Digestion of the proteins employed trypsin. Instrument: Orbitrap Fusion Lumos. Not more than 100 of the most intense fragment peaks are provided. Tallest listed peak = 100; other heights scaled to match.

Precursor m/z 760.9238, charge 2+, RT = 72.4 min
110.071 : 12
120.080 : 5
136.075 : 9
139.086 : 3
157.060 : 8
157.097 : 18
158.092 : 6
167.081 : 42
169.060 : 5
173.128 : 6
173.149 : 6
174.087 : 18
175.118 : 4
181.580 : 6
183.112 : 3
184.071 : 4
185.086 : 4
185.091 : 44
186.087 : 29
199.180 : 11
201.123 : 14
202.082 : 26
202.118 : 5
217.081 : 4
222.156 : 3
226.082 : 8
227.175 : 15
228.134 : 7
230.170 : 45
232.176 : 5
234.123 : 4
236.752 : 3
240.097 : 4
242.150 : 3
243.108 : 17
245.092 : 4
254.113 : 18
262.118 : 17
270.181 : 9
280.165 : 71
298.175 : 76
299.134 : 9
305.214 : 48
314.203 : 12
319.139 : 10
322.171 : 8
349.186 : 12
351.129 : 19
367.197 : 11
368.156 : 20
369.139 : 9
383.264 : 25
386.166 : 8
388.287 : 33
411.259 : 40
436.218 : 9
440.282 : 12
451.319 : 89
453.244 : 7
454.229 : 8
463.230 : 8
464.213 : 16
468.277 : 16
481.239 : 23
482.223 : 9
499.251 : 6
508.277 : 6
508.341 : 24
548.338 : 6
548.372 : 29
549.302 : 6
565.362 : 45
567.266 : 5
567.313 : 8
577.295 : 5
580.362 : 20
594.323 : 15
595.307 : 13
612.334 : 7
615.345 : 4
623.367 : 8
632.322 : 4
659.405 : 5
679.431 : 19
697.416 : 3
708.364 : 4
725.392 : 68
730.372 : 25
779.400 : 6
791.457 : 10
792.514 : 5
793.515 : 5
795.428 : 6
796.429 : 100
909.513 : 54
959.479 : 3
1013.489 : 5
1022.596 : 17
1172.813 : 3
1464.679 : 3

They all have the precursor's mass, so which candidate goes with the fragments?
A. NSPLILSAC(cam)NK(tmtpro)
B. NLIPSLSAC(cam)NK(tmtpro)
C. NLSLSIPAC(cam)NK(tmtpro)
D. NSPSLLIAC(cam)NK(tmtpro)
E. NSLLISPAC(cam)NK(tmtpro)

Selected: D, NSPSLLIAC(cam)NK(tmtpro).

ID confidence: secure, 99%
Peaks accounted for: 174.087 a2, 184.071 b2-H2O, 202.082 b2, 280.165 internal PSL-H2O, 298.175 internal PSL, 299.134 b3, 305.214 intact tag, 368.156 b4-H2O, 369.139 b4-NH3, 386.166 b4, 411.259 internal PSLL, 451.319 y1, 481.239 b5-H2O, 482.223 b5-NH3, 499.251 b5, 548.338 y2-NH3, 565.362 y2, 594.323 b6-H2O, 595.307 b6-NH3, 612.334 b6, 708.364 y3-NH3, 725.392 y3, 779.400 y4-NH3, 796.429 y4, 909.513 y5, 1022.596 y6